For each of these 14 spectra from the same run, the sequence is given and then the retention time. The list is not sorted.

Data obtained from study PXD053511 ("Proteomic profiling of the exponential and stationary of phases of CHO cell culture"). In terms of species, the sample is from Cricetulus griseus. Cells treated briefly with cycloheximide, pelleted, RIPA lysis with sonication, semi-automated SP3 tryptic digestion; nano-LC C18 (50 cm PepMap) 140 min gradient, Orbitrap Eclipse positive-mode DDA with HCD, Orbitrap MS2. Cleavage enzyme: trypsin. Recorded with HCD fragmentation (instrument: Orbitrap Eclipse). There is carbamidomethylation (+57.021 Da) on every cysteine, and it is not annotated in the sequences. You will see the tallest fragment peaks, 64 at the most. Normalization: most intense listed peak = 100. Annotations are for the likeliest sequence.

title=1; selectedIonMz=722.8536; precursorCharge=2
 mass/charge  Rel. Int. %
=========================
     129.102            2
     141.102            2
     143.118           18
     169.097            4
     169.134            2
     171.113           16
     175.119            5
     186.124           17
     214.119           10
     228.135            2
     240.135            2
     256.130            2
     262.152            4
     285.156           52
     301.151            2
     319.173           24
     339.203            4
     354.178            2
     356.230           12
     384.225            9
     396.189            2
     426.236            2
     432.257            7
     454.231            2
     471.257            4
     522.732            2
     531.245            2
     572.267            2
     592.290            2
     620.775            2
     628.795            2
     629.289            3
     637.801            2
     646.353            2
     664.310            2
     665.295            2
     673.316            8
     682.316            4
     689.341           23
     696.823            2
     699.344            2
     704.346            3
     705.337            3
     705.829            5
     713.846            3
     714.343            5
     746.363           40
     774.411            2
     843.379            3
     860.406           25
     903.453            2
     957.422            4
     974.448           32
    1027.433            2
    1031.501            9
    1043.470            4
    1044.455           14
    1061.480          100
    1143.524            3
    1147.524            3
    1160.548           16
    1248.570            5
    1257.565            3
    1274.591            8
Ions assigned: 1061.48 (y10+); 285.16 (b3+); 746.36 (y7+); 974.45 (y9+); 860.41 (y8+); 319.17 (y3+); 689.34 (y6+); 143.12 (a2+); 186.12 (internal NV-CO); 1160.55 (y11+); 171.11 (b2+); 1044.46 (y10-NH3+); 356.23 (a4+); 214.12 (internal NV); 384.23 (b4+); 1274.59 (y12+); 432.26 (y4+); 175.12 (y1+); 714.34 (precursor-NH3++); 957.42 (y9-NH3+); 262.15 (y2+); 471.26 (b5+); 1043.47 (y10-H2O+); 682.32 (b7-NH3+); 629.29 (y12-NH3++); 713.85 (precursor-H2O++); 1257.57 (y12-NH3+); 1143.52 (y11-NH3+); 843.38 (y8-NH3+); 301.15 (internal NVS); 592.29 (y5+); 454.23 (b5-NH3+); 228.14 (internal IN); 531.25 (y10++); 699.34 (b7+); 628.80 (y12-H2O++); 637.80 (y12++); 522.73 (y10-NH3++); 572.27 (y11-NH3++)
Best hit: GINVSNNGPCLGSR, firm
Retention time: 41.1 min

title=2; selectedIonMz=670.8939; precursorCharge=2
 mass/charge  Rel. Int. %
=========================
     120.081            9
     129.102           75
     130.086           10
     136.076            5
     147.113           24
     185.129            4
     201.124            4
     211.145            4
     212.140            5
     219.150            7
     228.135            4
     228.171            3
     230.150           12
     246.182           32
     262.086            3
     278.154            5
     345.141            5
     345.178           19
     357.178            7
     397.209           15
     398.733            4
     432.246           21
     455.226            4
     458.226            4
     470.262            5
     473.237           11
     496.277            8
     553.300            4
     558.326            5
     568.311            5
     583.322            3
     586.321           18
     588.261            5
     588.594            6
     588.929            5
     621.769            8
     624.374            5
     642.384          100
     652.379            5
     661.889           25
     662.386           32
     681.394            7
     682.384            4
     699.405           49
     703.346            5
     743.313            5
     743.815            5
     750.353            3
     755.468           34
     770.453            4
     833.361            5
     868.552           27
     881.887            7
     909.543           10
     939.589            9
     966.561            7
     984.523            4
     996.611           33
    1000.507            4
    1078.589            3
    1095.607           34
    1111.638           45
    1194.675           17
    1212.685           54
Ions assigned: 642.38 (y6+); 129.10 (y1-H2O+); 1212.69 (y12+); 699.41 (b7+); 1111.64 (y11+); 1095.61 (b11+); 755.47 (y7+); 996.61 (y10+); 246.18 (y2+); 662.39 (precursor-NH3++); 868.55 (y8+); 661.89 (precursor-H2O++); 147.11 (y1+); 432.25 (y4+); 345.18 (b3+); 586.32 (b6+); 1194.68 (b12+); 397.21 (internal PIGE); 230.15 (b2+); 473.24 (b5+); 130.09 (y1-NH3+); 909.54 (b9+); 939.59 (y9+); 496.28 (internal PIGEV); 966.56 (b10+); 681.39 (b7-H2O+); 357.18 (internal DGAL); 212.14 (b2-H2O+); 345.14 (internal TDGA); 558.33 (a6+); 624.37 (y6-H2O+); 568.31 (b6-H2O+); 455.23 (b5-H2O+); 682.38 (b7-NH3+); 398.73 (b8++); 185.13 (internal AL); 211.15 (internal LP); 1078.59 (b11-NH3+); 228.17 (y2-H2O+)
Best hit: KTDGALLPIGEVK, firm
Retention time: 52.0 min

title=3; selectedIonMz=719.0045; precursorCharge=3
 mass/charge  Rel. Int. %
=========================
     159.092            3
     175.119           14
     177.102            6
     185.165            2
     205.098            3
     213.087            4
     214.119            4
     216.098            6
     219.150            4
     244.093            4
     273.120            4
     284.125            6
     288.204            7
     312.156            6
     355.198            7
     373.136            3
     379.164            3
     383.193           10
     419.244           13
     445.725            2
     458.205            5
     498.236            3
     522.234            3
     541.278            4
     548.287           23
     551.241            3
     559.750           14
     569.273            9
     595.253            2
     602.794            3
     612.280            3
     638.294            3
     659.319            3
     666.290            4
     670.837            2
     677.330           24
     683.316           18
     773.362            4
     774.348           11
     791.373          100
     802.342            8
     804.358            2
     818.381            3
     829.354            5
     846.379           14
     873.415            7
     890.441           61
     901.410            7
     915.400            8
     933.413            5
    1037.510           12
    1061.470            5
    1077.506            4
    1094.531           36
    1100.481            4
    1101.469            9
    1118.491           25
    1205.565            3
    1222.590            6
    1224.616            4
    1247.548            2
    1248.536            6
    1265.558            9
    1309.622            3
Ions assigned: 791.37 (y6+); 890.44 (y7+); 1094.53 (y9+); 1118.49 (b10+); 677.33 (y5+); 548.29 (y4+); 683.32 (b6+); 846.38 (b7+); 175.12 (y1+); 419.24 (y3+); 1037.51 (y8+); 774.35 (y6-NH3+); 383.19 (b4+); 1101.47 (b10-NH3+); 569.27 (b5+); 1265.56 (b11+); 915.40 (b8-H2O+); 288.20 (y2+); 355.20 (a4+); 873.42 (y7-NH3+); 1248.54 (b11-NH3+); 312.16 (internal PDV); 177.10 (internal GF-CO); 284.13 (b3+); 1222.59 (y10+); 216.10 (internal SQ); 933.41 (b8+); 829.35 (b7-NH3+); 1061.47 (b9+); 244.09 (internal NE); 214.12 (internal VN); 666.29 (b6-NH3+); 213.09 (internal PD); 1077.51 (y9-NH3+); 1100.48 (b10-H2O+); 773.36 (y6-H2O+); 541.28 (a5+); 273.12 (internal SQG); 159.09 (W immonium); 612.28 (internal PDVWN); 659.32 (y5-H2O+); 205.10 (internal GF); 1205.57 (y10-NH3+); 602.79 (y10-H2O++); 498.24 (internal PDVW); 379.16 (internal YSQ); 1309.62 (y11+); 373.14 (internal NEE); 818.38 (a7+); 445.73 (y7++); 1247.55 (b11-H2O+)
Best hit: APDVWNYSQGFVNEEMIR, firm
Retention time: 92.2 min

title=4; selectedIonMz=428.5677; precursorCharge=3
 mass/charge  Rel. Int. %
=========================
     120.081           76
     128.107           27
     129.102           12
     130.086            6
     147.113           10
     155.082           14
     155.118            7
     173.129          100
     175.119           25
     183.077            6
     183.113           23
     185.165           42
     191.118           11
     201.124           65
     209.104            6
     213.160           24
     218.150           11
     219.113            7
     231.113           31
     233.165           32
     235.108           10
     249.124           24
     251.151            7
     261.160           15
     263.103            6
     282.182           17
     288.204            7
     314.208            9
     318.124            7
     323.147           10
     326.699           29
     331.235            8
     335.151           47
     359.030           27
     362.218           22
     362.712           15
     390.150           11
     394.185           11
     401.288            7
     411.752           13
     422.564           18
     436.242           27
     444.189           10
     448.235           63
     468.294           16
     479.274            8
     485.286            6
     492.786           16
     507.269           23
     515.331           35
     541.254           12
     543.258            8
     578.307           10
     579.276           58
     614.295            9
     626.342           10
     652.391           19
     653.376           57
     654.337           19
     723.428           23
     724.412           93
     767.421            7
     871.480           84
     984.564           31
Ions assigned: 120.08 (F immonium); 515.33 (y4+); 326.70 (y5++); 175.12 (y1+); 723.43 (y6+); 362.22 (y6++); 652.39 (y5+); 422.56 (precursor-H2O+++); 411.75 (y7++); 323.15 (internal AHN); 444.19 (b4-H2O+); 614.30 (b6-H2O+); 543.26 (b5-H2O+); 288.20 (y2+); 401.29 (y3+); 485.29 (y8++); 183.08 (b2-NH3+)
Best hit: QADFVAHNILR, firm
Retention time: 46.9 min

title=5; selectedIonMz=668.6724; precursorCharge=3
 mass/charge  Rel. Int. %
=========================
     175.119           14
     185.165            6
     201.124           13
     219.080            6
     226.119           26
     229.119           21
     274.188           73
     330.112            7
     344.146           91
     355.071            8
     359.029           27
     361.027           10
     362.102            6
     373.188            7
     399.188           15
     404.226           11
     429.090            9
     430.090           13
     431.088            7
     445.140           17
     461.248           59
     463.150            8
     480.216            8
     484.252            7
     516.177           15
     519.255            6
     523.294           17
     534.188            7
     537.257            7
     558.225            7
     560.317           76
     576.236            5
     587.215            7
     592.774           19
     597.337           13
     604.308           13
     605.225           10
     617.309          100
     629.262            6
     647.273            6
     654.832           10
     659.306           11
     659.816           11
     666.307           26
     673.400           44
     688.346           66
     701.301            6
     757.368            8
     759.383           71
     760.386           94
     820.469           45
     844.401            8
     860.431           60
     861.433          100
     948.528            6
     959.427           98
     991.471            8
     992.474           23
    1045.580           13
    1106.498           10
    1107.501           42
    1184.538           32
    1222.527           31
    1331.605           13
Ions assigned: 959.43 (b8+); 560.32 (y6+); 461.25 (y5+); 820.47 (y8+); 673.40 (y7+); 1184.54 (b10+); 666.31 (b11++); 592.77 (b10++); 523.29 (y10++); 175.12 (y1+); 597.34 (b5+); 1045.58 (y10+); 1331.61 (b11+); 404.23 (y4+); 480.22 (b8++); 757.37 (b6+); 844.40 (b7+); 484.25 (b4+); 373.19 (internal PQF); 948.53 (y9+)
Best hit: RPTEICSDPQFIVGGATR, firm
Likely also present: IDDMTAAPMDVR, charge 2, m/z 667.81; its peaks: 229.12 (b2+); 274.19 (y2+); 344.15 (b3+); 576.24 (b5+); 617.31 (y5+); 647.27 (b6+); 688.35 (y6+); 759.38 (y7+); 860.43 (y8+); 991.47 (y9+); 1106.50 (y10+)
Retention time: 54.5 min

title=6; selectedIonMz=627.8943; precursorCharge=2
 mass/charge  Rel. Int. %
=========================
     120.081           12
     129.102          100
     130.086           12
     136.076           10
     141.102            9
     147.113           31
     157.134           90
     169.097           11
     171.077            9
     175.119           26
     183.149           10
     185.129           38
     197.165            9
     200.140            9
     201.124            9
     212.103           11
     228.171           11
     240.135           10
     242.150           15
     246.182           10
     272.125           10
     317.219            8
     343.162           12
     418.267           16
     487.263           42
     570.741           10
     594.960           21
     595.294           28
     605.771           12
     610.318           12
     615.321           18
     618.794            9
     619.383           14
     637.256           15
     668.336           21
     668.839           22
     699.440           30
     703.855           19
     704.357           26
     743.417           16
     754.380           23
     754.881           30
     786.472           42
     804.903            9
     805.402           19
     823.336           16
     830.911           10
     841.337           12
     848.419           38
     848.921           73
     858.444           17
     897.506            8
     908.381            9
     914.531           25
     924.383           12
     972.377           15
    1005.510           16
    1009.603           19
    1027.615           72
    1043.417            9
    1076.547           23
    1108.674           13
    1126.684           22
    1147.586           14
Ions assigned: 129.10 (y1-H2O+); 1027.62 (y10+); 786.47 (y8+); 147.11 (y1+); 699.44 (y7+); 914.53 (y9+); 1126.68 (y11+); 1009.60 (b10+); 418.27 (y4+); 619.38 (precursor-NH3++); 1108.67 (b11+); 130.09 (y1-NH3+); 228.17 (b2+); 246.18 (y2+); 317.22 (y3+); 897.51 (y9-NH3+)
Best hit: KVLQSPAITAVK, firm
Retention time: 34.9 min

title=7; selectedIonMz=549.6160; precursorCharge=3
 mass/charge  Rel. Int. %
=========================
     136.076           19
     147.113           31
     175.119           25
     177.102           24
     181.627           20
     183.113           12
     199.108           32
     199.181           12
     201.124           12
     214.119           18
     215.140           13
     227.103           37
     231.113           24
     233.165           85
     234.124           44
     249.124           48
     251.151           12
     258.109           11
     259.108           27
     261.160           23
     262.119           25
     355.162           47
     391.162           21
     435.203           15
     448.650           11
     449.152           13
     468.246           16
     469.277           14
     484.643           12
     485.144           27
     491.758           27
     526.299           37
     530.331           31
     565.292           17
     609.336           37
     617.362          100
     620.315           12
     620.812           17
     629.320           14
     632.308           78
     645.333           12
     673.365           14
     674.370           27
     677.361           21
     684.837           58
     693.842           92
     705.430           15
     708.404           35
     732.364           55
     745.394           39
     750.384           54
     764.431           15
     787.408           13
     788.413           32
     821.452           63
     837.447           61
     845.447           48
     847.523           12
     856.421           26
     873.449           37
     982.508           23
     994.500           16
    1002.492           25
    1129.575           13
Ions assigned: 693.84 (y11++); 233.17 (a2+); 684.84 (y11-H2O++); 732.36 (y6+); 750.38 (y12++); 845.45 (y7+); 491.76 (y8++); 175.12 (y1+); 982.51 (y8+); 261.16 (b2+); 565.29 (y9++); 620.81 (y10-NH3++); 629.32 (y10++); 1129.58 (y9+); 620.32 (y10-H2O++); 645.33 (y5+)
Best hit: FLEQFHLSDINQR, firm
Retention time: 69.5 min

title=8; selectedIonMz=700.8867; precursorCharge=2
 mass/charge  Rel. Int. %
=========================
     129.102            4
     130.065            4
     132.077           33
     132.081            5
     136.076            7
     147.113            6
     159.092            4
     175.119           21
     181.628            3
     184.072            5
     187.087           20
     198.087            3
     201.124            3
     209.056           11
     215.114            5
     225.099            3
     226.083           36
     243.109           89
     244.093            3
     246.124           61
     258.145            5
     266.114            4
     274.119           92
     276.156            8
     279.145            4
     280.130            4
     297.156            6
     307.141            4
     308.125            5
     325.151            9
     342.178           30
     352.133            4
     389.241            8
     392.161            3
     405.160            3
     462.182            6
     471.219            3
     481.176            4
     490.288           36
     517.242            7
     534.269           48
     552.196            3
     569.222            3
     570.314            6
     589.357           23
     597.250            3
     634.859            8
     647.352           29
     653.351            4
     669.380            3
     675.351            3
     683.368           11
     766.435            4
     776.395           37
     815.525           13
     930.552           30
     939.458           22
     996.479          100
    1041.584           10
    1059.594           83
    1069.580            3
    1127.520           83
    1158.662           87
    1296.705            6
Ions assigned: 243.11 (b2+); 1158.66 (y10+); 1059.59 (y9+); 226.08 (b2-NH3+); 490.29 (y4+); 930.55 (y8+); 342.18 (b3+); 589.36 (y5+); 815.53 (y7+); 1041.58 (y9-H2O+); 325.15 (b3-NH3+); 634.86 (y11-H2O++); 389.24 (y3+); 276.16 (y2+); 147.11 (y1+); 258.15 (y2-H2O+); 215.11 (a2+); 129.10 (y1-H2O+); 201.12 (internal VT); 225.10 (b2-H2O+); 569.22 (b5-NH3+); 471.22 (b4+)
Best hit: NQVEDLLVTLEK, firm
Likely also present: SWMGYELPFDR, charge 2, m/z 700.82; its peaks: 175.12 (y1+); 274.12 (b2+); 405.16 (b3+); 462.18 (b4+); 534.27 (y4+); 647.35 (y5+); 776.40 (y6+); 939.46 (y7+); 996.48 (y8+); 1127.52 (y9+)
Retention time: 91.5 min

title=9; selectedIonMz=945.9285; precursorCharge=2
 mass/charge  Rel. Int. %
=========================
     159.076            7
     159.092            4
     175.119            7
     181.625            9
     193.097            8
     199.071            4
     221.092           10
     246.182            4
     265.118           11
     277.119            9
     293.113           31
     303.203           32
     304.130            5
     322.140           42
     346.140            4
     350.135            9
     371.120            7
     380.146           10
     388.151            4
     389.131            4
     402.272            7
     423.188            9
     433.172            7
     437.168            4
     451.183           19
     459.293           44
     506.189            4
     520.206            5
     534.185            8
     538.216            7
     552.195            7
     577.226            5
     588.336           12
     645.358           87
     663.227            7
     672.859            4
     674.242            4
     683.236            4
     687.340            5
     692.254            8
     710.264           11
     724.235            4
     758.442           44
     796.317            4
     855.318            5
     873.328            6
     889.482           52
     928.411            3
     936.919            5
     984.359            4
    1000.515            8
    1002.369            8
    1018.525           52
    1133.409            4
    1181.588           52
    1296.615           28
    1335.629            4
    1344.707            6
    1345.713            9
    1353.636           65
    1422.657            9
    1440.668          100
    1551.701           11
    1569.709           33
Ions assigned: 1440.67 (y14+); 645.36 (y7+); 1353.64 (y13+); 889.48 (y9+); 1181.59 (y11+); 1018.53 (y10+); 459.29 (y5+); 758.44 (y8+); 322.14 (b3+); 1569.71 (y15+); 303.20 (y3+); 293.11 (internal YE); 1296.62 (y12+); 451.18 (b4+); 588.34 (y6+); 710.26 (b7+); 265.12 (internal YE-CO); 1551.70 (y15-H2O+); 380.15 (internal YES); 221.09 (internal GY); 423.19 (a4+); 1422.66 (y14-H2O+); 350.14 (internal GYE); 692.25 (b7-H2O+); 1000.52 (y10-H2O+); 193.10 (internal GY-CO); 1002.37 (b9+); 159.08 (b2+); 402.27 (y4+); 538.22 (b5+); 433.17 (b4-H2O+); 873.33 (b8+); 304.13 (b3-H2O+); 855.32 (b8-H2O+); 520.21 (b5-H2O+); 577.23 (b6-H2O+); 936.92 (precursor-H2O++); 389.13 (internal ESGD); 246.18 (y2+); 1335.63 (y13-H2O+); 984.36 (b9-H2O+); 1133.41 (b10+); 437.17 (internal GYES)
Best hit: TGYESGDYEMLGEGVGVK, firm
Retention time: 68.4 min

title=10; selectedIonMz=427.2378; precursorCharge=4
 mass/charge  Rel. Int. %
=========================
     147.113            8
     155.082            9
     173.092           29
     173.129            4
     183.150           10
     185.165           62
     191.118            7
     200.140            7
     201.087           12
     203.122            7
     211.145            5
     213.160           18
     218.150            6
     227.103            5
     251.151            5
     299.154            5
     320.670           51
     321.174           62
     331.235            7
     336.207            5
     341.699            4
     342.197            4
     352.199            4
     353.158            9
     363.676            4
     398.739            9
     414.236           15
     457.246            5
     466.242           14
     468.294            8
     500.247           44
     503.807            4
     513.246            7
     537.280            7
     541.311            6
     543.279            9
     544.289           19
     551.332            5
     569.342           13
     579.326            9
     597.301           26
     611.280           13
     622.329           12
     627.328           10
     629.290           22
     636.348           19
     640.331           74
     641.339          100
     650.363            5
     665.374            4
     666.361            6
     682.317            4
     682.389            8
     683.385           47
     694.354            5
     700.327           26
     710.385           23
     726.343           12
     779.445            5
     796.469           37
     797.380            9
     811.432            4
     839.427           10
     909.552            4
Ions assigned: 683.39 (y6+); 500.25 (internal LRDD); 796.47 (y7+); 173.09 (a2+); 700.33 (b6+); 466.24 (internal INTH); 569.34 (y5+); 201.09 (b2+); 398.74 (y7++); 797.38 (b7+); 353.16 (internal NTH); 468.29 (y4+); 147.11 (y1+); 200.14 (y2-H2O+); 331.24 (y3+); 666.36 (y6-NH3+); 218.15 (y2+); 551.33 (y5-H2O+); 779.45 (y7-NH3+); 336.21 (y9+++); 682.32 (b6-H2O+); 342.20 (y6++); 503.81 (y9++); 665.37 (y6-H2O+); 352.20 (internal THL); 909.55 (y8+)
Best hit: AELRDDPIINTHLAK, firm
Retention time: 42.7 min

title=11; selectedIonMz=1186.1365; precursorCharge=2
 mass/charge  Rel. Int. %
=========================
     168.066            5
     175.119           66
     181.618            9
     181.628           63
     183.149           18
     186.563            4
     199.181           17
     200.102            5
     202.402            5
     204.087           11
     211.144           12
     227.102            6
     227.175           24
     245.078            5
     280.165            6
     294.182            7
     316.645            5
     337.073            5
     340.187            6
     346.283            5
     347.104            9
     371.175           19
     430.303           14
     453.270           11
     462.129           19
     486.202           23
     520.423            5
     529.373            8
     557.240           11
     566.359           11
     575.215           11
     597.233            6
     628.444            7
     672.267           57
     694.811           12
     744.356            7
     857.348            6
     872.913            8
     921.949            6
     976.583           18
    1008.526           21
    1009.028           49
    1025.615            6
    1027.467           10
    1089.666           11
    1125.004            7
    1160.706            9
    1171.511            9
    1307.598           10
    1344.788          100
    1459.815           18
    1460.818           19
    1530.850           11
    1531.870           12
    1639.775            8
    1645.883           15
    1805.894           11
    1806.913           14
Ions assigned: 1344.79 (y13+); 672.27 (internal PICDAD); 1009.03 (y19++ isotope); 227.18 (b2+); 486.20 (internal PICD); 1008.53 (y19++); 462.13 (internal CDAD); 371.18 (internal PIC); 1460.82 (y14+ isotope); 976.58 (y9+); 1459.82 (y14+); 199.18 (a2+); 1645.88 (y16+); 430.30 (y4+); 1805.89 (y17+); 557.24 (internal PICDA); 566.36 (b5+); 1530.85 (y15+); 1089.67 (y10+); 453.27 (b4+); 1027.47 (b9+); 347.10 (internal CDA); 1160.71 (y11+); 529.37 (y5+); 628.44 (y6+); 340.19 (internal LEP)
Best hit: LLEPICDADPSALANYVVALVK, firm
Retention time: 120.8 min

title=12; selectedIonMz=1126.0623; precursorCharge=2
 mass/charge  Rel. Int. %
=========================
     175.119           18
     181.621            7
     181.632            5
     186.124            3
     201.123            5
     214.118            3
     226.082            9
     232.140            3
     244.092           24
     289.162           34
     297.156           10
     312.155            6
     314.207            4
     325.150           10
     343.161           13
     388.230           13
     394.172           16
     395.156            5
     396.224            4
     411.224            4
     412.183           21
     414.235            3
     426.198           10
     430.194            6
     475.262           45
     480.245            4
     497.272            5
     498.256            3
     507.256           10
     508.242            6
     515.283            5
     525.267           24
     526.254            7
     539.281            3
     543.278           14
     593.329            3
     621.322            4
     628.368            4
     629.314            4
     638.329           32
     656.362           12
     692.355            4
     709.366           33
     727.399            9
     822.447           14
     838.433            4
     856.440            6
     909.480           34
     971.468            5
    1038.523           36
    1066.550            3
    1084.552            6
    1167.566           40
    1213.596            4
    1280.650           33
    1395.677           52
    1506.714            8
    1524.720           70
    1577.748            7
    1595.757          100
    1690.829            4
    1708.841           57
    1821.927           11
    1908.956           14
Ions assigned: 1595.76 (y15+); 1524.72 (y14+); 1708.84 (y16+); 1395.68 (y13+); 475.26 (y5+); 1167.57 (y11+); 1038.52 (y10+); 909.48 (y9+); 289.16 (y3+); 1280.65 (y12+); 709.37 (y7+); 638.33 (y6+); 244.09 (b2+); 525.27 (b5-H2O+); 412.18 (b4-H2O+); 175.12 (y1+); 1908.96 (y18+); 822.45 (y8+); 543.28 (b5+); 343.16 (b3+); 388.23 (y4+); 656.36 (b6+); 1821.93 (y17+); 325.15 (b3-H2O+); 727.40 (b7+); 226.08 (b2-H2O+); 1506.71 (y14-H2O+); 526.25 (b5-NH3+); 1577.75 (y15-H2O+); 856.44 (b8+); 1084.55 (b10+); 430.19 (b4+); 201.12 (internal SL); 515.28 (a5+); 971.47 (b9+); 1213.60 (b11+); 314.21 (internal SLL); 1690.83 (y16-H2O+); 838.43 (b8-H2O+); 628.37 (a6+); 214.12 (internal NV); 232.14 (y2+); 414.24 (internal NVSL); 1066.55 (b10-H2O+); 186.12 (internal NV-CO)
Best hit: ENVSLLAEDLEESLAYSVGGR, firm
Retention time: 115.6 min

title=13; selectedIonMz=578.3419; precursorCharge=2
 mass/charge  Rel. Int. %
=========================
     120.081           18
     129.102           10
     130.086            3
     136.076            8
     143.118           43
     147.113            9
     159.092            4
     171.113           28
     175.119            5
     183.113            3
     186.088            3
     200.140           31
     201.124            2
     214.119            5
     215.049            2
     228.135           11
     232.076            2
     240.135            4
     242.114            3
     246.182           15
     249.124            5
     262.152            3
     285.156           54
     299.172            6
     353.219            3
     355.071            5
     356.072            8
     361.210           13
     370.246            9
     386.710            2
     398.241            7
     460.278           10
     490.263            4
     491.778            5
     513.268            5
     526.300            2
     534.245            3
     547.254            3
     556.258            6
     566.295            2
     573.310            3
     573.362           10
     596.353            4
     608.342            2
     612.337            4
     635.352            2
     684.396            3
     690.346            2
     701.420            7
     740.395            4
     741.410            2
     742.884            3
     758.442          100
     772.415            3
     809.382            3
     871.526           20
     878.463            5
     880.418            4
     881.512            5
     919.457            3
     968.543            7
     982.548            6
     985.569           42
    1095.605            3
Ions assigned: 758.44 (y7+); 285.16 (b3+); 143.12 (a2+); 985.57 (y9+); 200.14 (internal NI-CO); 171.11 (b2+); 871.53 (y8+); 246.18 (y2+); 361.21 (y3+); 228.14 (internal NI); 129.10 (y1-H2O+); 460.28 (y4+); 573.36 (y5+); 147.11 (y1+); 370.25 (a4+); 701.42 (y6+); 398.24 (b4+); 968.54 (y9-NH3+); 299.17 (internal IGQ); 214.12 (internal VN); 130.09 (y1-NH3+); 684.40 (y6-NH3+); 186.09 (internal GQ); 566.30 (b6-NH3+); 741.41 (y7-NH3+)
Best hit: AVNIGQLVDVK, firm
Retention time: 67.7 min

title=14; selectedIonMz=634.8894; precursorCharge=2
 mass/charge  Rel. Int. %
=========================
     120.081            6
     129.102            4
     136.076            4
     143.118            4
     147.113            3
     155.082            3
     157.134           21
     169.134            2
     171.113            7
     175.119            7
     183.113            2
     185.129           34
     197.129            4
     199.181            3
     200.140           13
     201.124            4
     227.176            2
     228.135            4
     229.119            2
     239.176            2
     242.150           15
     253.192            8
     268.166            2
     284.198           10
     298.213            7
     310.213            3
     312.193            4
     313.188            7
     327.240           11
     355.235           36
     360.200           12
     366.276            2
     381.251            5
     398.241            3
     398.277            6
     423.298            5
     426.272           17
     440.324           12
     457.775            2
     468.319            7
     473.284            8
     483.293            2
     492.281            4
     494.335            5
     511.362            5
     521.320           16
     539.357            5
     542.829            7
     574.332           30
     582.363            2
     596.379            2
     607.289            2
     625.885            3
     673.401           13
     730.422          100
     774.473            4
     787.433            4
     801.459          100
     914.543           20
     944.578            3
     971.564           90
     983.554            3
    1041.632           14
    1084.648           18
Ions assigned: 730.42 (y7+); 801.46 (y8+); 971.56 (y10+); 355.24 (b4+); 185.13 (b2+); 574.33 (y5+); 157.13 (a2+); 914.54 (y9+); 1084.65 (y11+); 242.15 (internal GLA); 673.40 (y6+); 360.20 (y3+); 440.32 (a5+); 327.24 (a4+); 284.20 (internal LIG); 473.28 (y4+); 175.12 (y1+); 468.32 (b5+); 298.21 (b3+); 171.11 (internal IG); 542.83 (y11++); 539.36 (b6+); 511.36 (a6+); 228.14 (internal AGV); 143.12 (internal IG-CO); 201.12 (internal VT); 625.89 (precursor-H2O++); 199.18 (internal LI-CO); 596.38 (b7+); 183.11 (internal VT-H2O); 457.78 (y9++); 227.18 (internal LI)
Best hit: ALIGLAGVTLGQR, firm
Retention time: 79.3 min